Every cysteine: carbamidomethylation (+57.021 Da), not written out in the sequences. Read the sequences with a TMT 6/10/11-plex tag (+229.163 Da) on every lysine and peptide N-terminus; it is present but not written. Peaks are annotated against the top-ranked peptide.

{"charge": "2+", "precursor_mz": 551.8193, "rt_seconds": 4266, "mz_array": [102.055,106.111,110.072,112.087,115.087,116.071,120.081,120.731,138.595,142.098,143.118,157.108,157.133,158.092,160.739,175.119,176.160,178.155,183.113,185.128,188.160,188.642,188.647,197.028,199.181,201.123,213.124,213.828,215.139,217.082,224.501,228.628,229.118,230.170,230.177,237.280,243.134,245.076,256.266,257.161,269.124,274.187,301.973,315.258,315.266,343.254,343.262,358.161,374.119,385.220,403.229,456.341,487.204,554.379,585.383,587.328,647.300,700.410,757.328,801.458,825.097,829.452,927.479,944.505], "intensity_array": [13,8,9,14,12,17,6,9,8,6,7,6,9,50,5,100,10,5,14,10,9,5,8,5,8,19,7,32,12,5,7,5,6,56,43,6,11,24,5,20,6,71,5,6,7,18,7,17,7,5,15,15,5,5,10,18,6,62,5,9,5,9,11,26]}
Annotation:
175.119 y1+ +R
274.187 y2+ +V
403.229 y3+ +E
647.300 y5+ +ED
343.254 b1+ +L
456.341 b2+ +L
585.383 b3+ +E
700.410 b4+ +D
829.452 b5+ +E
157.108 y1-H2O+
158.092 y1-NH3+
257.161 y2-NH3+
385.220 y3-H2O+
315.258 a1+
801.458 a5+
201.123 internal-EV-CO
215.139 internal-LE-CO
217.082 internal-ED-CO
229.118 internal-EV
243.134 internal-LE
245.076 internal-ED
358.161 internal-LED
374.119 internal-EDE
487.204 internal-LEDE
102.055 immonium E
112.087 immonium R-NH3
230.170 intact tag
Top candidate: LLEDEVR (confidence 98%)
Modifications: only the fixed ones
Mass error: +0.7 ppm
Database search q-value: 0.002
Source protein: NADH dehydrogenase [ubiquinone] 1 beta subcomplex subunit 5, mitochondrial (ND-SGDH, Q9VTU2)
Location: 142-148
Species: Drosophila melanogaster
Residues whose order the peaks leave open: none

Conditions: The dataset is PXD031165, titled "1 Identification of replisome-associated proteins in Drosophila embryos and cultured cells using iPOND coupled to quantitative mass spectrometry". The sample was obtained from Drosophila melanogaster. Sample details: material: whole embryos; time: 3-5 h after egg laying (post-MZT); extract: iPOND streptavidin pull-down of EdU-labelled nascent chromatin; multiplexed conditions: EdU pulse and thymidine chase replicates. For digestion, trypsin was used. Precursor fragmentation: HCD.